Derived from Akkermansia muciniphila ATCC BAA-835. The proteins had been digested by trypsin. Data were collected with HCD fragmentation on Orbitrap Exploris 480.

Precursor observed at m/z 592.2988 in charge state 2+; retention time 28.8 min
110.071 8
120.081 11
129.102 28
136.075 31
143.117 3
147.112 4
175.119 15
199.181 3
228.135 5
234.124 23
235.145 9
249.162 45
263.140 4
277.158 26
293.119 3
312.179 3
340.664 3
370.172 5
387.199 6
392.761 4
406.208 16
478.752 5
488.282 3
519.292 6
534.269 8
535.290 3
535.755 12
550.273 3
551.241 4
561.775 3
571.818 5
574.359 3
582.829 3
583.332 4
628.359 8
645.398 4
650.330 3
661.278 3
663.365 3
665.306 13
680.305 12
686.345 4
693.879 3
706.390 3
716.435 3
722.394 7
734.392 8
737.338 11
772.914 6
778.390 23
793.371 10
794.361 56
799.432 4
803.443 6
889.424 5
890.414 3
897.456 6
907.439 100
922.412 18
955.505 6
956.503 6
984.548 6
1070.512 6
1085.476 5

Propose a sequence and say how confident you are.
1) LYLGGPYNMR (0.99)

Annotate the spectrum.
136.075 -> imm Y | 175.119 -> y_1 | 228.135 -> int. LGG | 249.162 -> a_2 | 277.158 -> b_2 | 340.664 -> y_5 2+ | 535.755 -> y_9 2+ | 583.332 -> b_6-H2O | 680.305 -> y_5 | 737.338 -> y_6 | 794.361 -> y_7 | 890.414 -> y_8-NH3 | 907.439 -> y_8 | 1070.512 -> y_9

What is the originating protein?
Outer membrane protein assembly factor BamA (Amuc_1053, B2UQZ4), residues 690 to 699.

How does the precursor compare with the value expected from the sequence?
The calculated m/z comes out at 592.3001, for an error of -2.1 ppm.